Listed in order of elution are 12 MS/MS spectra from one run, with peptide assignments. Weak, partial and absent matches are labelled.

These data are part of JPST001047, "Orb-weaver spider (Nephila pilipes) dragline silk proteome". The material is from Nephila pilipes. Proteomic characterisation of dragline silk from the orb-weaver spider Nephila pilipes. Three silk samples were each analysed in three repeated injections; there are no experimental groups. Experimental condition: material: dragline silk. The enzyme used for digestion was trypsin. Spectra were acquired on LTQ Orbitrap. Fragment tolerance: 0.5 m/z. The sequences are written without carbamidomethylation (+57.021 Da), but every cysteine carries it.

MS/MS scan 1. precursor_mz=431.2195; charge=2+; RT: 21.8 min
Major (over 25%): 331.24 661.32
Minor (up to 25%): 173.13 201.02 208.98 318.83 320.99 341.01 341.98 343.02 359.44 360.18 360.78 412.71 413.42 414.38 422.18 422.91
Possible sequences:
1. SLPDQSSK (0.90)
PTMs: none; Intensity explained: 84%; Bond coverage: 2 of 7; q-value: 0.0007; Source protein: Uncharacterized protein (AVEN_10361_1, A0A8X6T7G4); Species: Nephila pilipes
What each peak is:
* 320.99 = y3
* 661.32 = y6
* 331.24 = y6++
* 201.02 = b2
* 173.13 = a2

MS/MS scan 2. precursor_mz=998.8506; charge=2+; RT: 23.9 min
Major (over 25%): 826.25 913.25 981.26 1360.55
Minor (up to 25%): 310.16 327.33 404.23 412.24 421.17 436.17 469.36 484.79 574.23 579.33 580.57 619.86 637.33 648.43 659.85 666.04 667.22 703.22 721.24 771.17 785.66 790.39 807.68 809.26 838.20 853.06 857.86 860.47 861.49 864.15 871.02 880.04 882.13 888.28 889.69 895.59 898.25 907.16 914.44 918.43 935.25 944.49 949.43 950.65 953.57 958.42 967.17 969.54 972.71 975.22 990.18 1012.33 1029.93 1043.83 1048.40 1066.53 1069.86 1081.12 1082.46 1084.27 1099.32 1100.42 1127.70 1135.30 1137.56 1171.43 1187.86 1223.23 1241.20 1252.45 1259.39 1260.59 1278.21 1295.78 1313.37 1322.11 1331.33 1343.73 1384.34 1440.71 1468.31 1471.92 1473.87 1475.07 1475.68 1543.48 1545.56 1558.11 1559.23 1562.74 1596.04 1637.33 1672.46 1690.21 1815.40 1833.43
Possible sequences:
1. CDCSNTCSVSCSGTNCK (0.99)
PTMs: only the fixed ones; Intensity explained: 44%; Bond coverage: 11 of 16; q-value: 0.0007; Source protein: Spider silk-constituting element SpiCE-NMa2A1 (SpiCE-NMa2A1, A0A8X6UPN3); Species: Nephila pilipes
What each peak is:
* 421.17 = y3
* 579.33 = y5
* 666.04 = y6
* 826.25 = y7
* 913.25 = y8
* 1012.33 = y9
* 1099.32 = y10
* 1259.39 = y11
* 1360.55 = y12
* 861.49 = y15++
* 436.17 = b3
* 898.25 = b7
* 1084.27 = b9
* 1171.43 = b10
* 1331.33 = b11
* 809.26 = y7-NH3
* 1082.46 = y10-NH3
* 1543.48 = y14-H2O
* 721.24 = b6-NH3
* 880.04 = b7-H2O
* 967.17 = b8-H2O
* 1313.37 = b11-H2O
* 1672.46 = b15-H2O
* 1833.43 = b16-NH3
* 667.22 = y6 isotope
* 914.44 = y8 isotope
* 1100.42 = y10 isotope

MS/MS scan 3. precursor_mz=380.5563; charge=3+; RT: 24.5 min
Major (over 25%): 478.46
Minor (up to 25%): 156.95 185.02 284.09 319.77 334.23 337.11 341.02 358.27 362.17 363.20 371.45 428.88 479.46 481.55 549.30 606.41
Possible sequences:
1. AIVGSRPSPQK (0.90)
PTMs: none; Intensity explained: 84%; Bond coverage: 2 of 10; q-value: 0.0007; Source protein: Aciniform spidroin 1A variant 1 (AcSp1A1, A0A8X6QUC5); Species: Nephila pilipes
What each peak is:
* 428.88 = y8++
* 478.46 = y9++
* 185.02 = b2
* 156.95 = a2

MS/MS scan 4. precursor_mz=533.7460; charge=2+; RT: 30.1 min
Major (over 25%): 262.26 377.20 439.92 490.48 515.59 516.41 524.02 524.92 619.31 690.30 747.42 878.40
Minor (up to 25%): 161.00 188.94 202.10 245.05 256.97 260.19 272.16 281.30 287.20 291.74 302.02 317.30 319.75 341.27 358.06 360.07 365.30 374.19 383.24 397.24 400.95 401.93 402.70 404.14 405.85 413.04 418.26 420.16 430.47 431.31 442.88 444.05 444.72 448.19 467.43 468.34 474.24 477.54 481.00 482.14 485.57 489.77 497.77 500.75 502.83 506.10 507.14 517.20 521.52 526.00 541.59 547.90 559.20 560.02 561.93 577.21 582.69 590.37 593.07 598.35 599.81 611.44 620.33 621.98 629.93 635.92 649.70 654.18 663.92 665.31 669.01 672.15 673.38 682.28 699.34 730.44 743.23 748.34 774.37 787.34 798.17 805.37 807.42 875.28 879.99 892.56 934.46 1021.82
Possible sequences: no confident match

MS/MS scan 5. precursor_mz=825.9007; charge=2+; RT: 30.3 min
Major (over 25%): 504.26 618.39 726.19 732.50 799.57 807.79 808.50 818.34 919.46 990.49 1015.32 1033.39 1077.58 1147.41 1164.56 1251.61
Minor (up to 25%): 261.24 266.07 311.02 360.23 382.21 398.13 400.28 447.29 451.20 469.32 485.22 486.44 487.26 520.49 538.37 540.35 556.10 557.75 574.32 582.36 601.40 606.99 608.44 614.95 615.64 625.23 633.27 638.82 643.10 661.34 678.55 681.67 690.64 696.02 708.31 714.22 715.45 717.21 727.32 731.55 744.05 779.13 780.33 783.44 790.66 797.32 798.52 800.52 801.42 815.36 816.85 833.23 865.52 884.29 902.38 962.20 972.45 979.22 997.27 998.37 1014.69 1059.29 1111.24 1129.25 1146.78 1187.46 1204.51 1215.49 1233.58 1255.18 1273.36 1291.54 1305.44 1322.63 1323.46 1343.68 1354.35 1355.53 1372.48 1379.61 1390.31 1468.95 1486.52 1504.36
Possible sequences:
1. AEAGASSSATSINGSVNK (0.99)
PTMs: none; Intensity explained: 67%; Bond coverage: 15 of 17; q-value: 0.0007; Source protein: Uncharacterized protein (NPIL_72661, A0A8X6MMH5); Species: Nephila pilipes
What each peak is:
* 261.24 = y2
* 360.23 = y3
* 447.29 = y4
* 504.26 = y5
* 618.39 = y6
* 731.55 = y7
* 818.34 = y8
* 919.46 = y9
* 990.49 = y10
* 1077.58 = y11
* 1164.56 = y12
* 1251.61 = y13
* 1322.63 = y14
* 1379.61 = y15
* 690.64 = y15++
* 726.19 = y16++
* 400.28 = b5
* 487.26 = b6
* 574.32 = b7
* 661.34 = b8
* 732.50 = b9
* 833.23 = b10
* 1033.39 = b12
* 1147.41 = b13
* 1204.51 = b14
* 1291.54 = b15
* 601.40 = y6-NH3
* 801.42 = y8-NH3
* 972.45 = y10-H2O
* 1233.58 = y13-H2O
* 311.02 = b4-H2O
* 382.21 = b5-H2O
* 469.32 = b6-H2O
* 556.10 = b7-H2O
* 643.10 = b8-H2O
* 815.36 = b10-H2O
* 1015.32 = b12-H2O
* 1187.46 = b14-NH3
* 1372.48 = b16-H2O
* 1486.52 = b17-H2O
* 633.27 = a8
* 714.22 = b9-H2O or y7-NH3
* 902.38 = b11-H2O or y9-NH3
* 816.85 = parent-H2O++
* 1323.46 = y14 isotope

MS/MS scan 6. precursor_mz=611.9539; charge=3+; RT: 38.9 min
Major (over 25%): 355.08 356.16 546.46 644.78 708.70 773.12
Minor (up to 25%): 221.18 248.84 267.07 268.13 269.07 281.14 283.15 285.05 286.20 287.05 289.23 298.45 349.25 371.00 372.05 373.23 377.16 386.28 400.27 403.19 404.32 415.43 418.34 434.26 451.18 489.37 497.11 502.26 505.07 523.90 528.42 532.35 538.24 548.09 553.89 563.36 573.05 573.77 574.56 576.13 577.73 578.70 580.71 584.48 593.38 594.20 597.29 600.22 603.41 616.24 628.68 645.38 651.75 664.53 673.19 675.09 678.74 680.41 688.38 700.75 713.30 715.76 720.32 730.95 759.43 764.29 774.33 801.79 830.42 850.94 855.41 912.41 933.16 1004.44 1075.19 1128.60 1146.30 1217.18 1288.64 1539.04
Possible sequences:
1. (+42.01)-MFPQQPVCSNGSRQR (0.98)
PTMs: acetylation on the N-terminus; Intensity explained: 27%; Bond coverage: 5 of 14; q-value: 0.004; Source protein: Uncharacterized protein (NPIL_253461, A0A8X6NSK9); Species: Nephila pilipes
What each peak is:
* 546.46 = y4
* 603.41 = y5
* 708.70 = y12++
* 418.34 = b3
* 688.38 = b12++
* 830.42 = b14++
* 644.78 = b11++ or y11++

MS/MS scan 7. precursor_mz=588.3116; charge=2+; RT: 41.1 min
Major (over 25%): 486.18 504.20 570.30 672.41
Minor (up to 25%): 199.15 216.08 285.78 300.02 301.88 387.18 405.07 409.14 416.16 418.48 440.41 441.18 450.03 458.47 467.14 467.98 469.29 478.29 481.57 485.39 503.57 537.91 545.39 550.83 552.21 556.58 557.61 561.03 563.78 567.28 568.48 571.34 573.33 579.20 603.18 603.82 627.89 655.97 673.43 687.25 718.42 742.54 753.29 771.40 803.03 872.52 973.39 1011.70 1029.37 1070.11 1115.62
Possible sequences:
1. DSTTVVDPTLK (0.99)
PTMs: none; Intensity explained: 56%; Bond coverage: 6 of 10; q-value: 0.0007; Source protein: Glucose dehydrogenase (Gld, A0A8X6QQY3); Species: Nephila pilipes
What each peak is:
* 458.47 = y4
* 573.33 = y5
* 672.41 = y6
* 771.40 = y7
* 872.52 = y8
* 405.07 = b4
* 504.20 = b5
* 603.18 = b6
* 718.42 = b7
* 1029.37 = b10
* 753.29 = y7-H2O
* 478.29 = y9-H2O++
* 387.18 = b4-H2O
* 486.18 = b5-H2O
* 579.20 = parent-H2O++
* 673.43 = y6 isotope

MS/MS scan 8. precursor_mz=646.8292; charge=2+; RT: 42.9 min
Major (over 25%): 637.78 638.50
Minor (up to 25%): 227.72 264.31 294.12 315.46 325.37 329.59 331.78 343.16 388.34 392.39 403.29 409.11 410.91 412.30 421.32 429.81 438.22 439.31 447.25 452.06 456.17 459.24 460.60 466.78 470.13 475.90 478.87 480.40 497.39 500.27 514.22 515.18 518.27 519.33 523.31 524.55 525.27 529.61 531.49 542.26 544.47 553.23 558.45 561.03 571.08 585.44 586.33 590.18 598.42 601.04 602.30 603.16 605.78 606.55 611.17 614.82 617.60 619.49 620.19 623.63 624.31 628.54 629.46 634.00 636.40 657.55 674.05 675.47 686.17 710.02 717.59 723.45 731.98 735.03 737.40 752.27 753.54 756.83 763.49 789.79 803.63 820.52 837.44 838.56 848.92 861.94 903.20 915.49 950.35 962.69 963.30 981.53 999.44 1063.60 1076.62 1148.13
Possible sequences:
1. QTLINSINDM(+15.99)K (0.99)
PTMs: oxidation on M10; Intensity explained: 55%; Bond coverage: 8 of 10; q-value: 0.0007; Source protein: Major ampullate spidroin 3B variant 1 (MaSp3B1, A0A8X6QY90); Species: Nephila pilipes
What each peak is:
* 294.12 = y2
* 409.11 = y3
* 523.31 = y4
* 636.40 = y5
* 723.45 = y6
* 837.44 = y7
* 950.35 = y8
* 475.90 = y8++
* 1063.60 = y9
* 343.16 = b3
* 999.44 = b9
* 438.22 = b4-H2O
* 439.31 = b4-NH3
* 553.23 = b5-NH3
* 981.53 = b9-H2O
* 629.46 = a6
* 637.78 = parent-H2O++
* 838.56 = y7 isotope

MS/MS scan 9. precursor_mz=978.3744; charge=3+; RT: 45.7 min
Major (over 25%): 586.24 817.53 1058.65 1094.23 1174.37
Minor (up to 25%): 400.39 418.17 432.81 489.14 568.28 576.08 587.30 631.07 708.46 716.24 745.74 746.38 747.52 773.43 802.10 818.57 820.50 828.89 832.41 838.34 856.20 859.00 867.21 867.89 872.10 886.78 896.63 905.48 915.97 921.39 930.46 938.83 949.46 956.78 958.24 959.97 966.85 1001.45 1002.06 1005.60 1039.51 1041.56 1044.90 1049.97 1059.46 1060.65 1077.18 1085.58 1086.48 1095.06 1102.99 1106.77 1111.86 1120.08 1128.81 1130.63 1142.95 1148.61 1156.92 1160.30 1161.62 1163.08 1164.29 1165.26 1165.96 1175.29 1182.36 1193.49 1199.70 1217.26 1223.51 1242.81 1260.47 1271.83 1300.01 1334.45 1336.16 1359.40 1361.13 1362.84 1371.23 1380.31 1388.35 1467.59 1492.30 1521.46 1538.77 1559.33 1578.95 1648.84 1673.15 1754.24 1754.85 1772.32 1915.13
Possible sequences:
1. NNGYCSCSCNGGGGGGNVCAIACPPGCR (0.99)
PTMs: only the fixed ones; Intensity explained: 69%; Bond coverage: 12 of 27; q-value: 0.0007
What each peak is:
* 489.14 = y4
* 586.24 = y5
* 746.38 = y6
* 817.53 = y7
* 930.46 = y8
* 1001.45 = y9
* 1161.62 = y10
* 802.10 = y16++
* 859.00 = y18++
* 915.97 = y19++
* 1039.51 = y21++
* 1163.08 = y23++
* 856.20 = b7
* 1217.26 = b10
* 886.78 = b18++
* 966.85 = b19++
* 1002.06 = b20++
* 1058.65 = b21++
* 1094.23 = b22++
* 1174.37 = b23++
* 1049.97 = b21-H2O++
* 1085.58 = b22-H2O++
* 1165.26 = b23-H2O++
* 587.30 = y5 isotope
* 747.52 = y6 isotope
* 818.57 = y7 isotope

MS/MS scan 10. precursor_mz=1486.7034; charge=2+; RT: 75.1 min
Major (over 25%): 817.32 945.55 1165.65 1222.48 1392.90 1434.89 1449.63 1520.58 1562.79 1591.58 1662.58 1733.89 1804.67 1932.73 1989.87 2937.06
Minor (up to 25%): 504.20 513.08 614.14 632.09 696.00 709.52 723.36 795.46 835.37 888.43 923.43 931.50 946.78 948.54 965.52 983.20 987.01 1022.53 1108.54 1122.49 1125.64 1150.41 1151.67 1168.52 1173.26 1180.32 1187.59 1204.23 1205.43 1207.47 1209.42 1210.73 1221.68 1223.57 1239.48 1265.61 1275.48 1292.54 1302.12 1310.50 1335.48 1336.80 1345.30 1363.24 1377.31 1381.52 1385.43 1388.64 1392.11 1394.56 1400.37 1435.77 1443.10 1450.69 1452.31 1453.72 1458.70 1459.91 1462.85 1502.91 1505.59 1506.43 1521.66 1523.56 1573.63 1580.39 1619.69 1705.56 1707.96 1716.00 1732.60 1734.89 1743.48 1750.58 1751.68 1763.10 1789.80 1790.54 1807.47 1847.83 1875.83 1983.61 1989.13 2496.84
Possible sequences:
1. GQGQQEQGGLGGAAAAAAGGLGGYGAGQQGSGQR (0.99)
PTMs: none; Intensity explained: 68%; Bond coverage: 20 of 33; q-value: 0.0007
What each peak is:
* 504.20 = y5
* 632.09 = y6
* 817.32 = y8
* 888.43 = y9
* 945.55 = y10
* 1108.54 = y11
* 1165.65 = y12
* 1222.48 = y13
* 1335.48 = y14
* 1392.90 = y15
* 1449.63 = y16
* 1520.58 = y17
* 1591.58 = y18
* 1662.58 = y19
* 1733.89 = y20
* 1804.67 = y21
* 1875.83 = y22
* 1932.73 = y23
* 1989.87 = y24
* 1173.26 = y28++
* 983.20 = b10
* 1168.52 = b13
* 1239.48 = b14
* 1310.50 = b15
* 1381.52 = b16
* 1523.56 = b18
* 1750.58 = b21
* 614.14 = y6-H2O
* 1573.63 = y18-H2O
* 795.46 = b8-H2O
* 965.52 = b10-H2O
* 1022.53 = b11-H2O
* 1150.41 = b13-H2O
* 1151.67 = b13-NH3
* 1221.68 = b14-H2O
* 1292.54 = b15-H2O
* 1505.59 = b18-H2O
* 1562.79 = b19-H2O
* 1619.69 = b20-H2O
* 1732.60 = b21-H2O
* 1789.80 = b22-H2O
* 1847.83 = b23-NH3
* 1223.57 = y13 isotope
* 1450.69 = y16 isotope
* 1506.43 = b18-H2O isotope
* 1521.66 = y17 isotope
* 1734.89 = y20 isotope
* 1751.68 = b21 isotope

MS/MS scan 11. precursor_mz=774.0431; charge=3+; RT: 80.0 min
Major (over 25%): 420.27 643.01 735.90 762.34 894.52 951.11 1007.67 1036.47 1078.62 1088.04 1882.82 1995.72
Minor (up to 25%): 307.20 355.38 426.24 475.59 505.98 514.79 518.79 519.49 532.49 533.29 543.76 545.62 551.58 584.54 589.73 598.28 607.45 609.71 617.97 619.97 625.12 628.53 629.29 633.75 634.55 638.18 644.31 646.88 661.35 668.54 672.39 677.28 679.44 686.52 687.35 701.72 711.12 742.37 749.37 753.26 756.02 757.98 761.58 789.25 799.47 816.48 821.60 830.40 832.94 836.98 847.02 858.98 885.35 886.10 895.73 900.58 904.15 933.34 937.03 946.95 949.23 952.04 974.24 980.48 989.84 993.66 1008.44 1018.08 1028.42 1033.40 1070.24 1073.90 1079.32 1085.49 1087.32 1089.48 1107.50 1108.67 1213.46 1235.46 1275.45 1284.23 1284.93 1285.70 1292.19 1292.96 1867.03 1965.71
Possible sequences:
1. RVVASDGGGTQGQASCQQILCK (0.99)
PTMs: only the fixed ones; Intensity explained: 64%; Bond coverage: 17 of 21; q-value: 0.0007; Source protein: Spider venom protein (NCL1_22245, A0A8X6PME1); Species: Nephila pilipes
What each peak is:
* 307.20 = y2
* 420.27 = y3
* 533.29 = y4
* 661.35 = y5
* 789.25 = y6
* 949.23 = y7
* 1036.47 = y8
* 518.79 = y8++
* 1107.50 = y9
* 1235.46 = y10
* 646.88 = y11++
* 761.58 = y13++
* 847.02 = y16++
* 1965.71 = y19
* 355.38 = b3
* 426.24 = b4
* 742.37 = b8
* 799.47 = b9
* 900.58 = b10
* 1028.42 = b11
* 514.79 = b11++
* 1085.49 = b12
* 1213.46 = b13
* 607.45 = b13++
* 643.01 = b14++
* 686.52 = b15++
* 830.40 = b17++
* 894.52 = b18++
* 951.11 = b19++
* 1007.67 = b20++
* 1087.32 = b21++
* 644.31 = y5-NH3
* 1089.48 = y9-H2O
* 598.28 = b13-H2O++
* 633.75 = b14-H2O++
* 821.60 = b17-H2O++
* 885.35 = b18-H2O++
* 1882.82 = b19-H2O
* 1078.62 = b21-H2O++
* 1079.32 = b21-NH3++
* 1108.67 = y9 isotope

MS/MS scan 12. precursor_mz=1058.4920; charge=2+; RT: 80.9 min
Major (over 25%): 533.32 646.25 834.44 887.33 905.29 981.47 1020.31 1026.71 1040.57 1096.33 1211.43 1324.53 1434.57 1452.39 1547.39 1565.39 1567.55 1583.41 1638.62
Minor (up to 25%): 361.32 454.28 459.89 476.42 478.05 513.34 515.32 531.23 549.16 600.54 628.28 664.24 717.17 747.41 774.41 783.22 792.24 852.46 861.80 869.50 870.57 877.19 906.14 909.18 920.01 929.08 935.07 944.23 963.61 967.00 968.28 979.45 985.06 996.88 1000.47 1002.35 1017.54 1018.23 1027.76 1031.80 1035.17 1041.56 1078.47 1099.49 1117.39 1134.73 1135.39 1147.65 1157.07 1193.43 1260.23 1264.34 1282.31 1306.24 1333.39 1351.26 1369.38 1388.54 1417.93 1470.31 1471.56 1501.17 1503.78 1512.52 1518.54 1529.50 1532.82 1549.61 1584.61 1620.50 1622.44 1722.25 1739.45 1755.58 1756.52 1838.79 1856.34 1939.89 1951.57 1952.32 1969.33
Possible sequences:
1. TGAFTADQLDDM(+15.99)STIGDTLK (0.99)
PTMs: oxidation on M12; Intensity explained: 64%; Bond coverage: 15 of 19; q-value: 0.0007; Source protein: Major ampullate spidroin 1A variant 1 (MaSp1A1, A0A8X6QZS4); Species: Nephila pilipes
What each peak is:
* 533.32 = y5
* 646.25 = y6
* 747.41 = y7
* 834.44 = y8
* 981.47 = y9
* 1096.33 = y10
* 1211.43 = y11
* 1324.53 = y12
* 1567.55 = y14
* 1638.62 = y15
* 870.57 = y16++
* 944.23 = y17++
* 979.45 = y18++
* 478.05 = b5
* 549.16 = b6
* 664.24 = b7
* 792.24 = b8
* 905.29 = b9
* 1020.31 = b10
* 1135.39 = b11
* 1282.31 = b12
* 1369.38 = b13
* 1583.41 = b15
* 1755.58 = b17
* 628.28 = y6-H2O
* 1078.47 = y10-H2O
* 1193.43 = y11-H2O
* 1549.61 = y14-H2O
* 1939.89 = y18-H2O
* 531.23 = b6-H2O
* 887.33 = b9-H2O
* 1002.35 = b10-H2O
* 1117.39 = b11-H2O
* 1264.34 = b12-H2O
* 1452.39 = y13 or b14-H2O
* 906.14 = b9 isotope
* 1584.61 = b15 isotope
* 1756.52 = b17 isotope